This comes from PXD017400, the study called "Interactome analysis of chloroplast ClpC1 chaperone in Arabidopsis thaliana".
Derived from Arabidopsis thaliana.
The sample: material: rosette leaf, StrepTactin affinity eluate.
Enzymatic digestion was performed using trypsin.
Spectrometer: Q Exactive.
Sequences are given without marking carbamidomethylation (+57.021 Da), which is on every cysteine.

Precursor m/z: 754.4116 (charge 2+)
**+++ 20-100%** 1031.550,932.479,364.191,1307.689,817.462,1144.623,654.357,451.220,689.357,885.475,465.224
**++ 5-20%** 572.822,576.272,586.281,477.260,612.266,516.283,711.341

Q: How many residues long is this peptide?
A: Length: 13 residues.

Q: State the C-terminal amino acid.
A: Arginine (R)

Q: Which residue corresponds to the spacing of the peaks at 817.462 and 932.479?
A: Peak-to-peak difference 115.017; matches aspartate (D), residue mass 115.027.

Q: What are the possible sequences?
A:
1. TVYLVDKLTADNR, almost certain, 99%

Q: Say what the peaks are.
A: 576.272 [y5], 689.357 [y6], 817.462 [y7], 932.479 [y8], 1031.550 [y9], 516.283 [y9++], 1144.623 [y10], 572.822 [y10++], 1307.689 [y11], 654.357 [y11++], 364.191 [b3]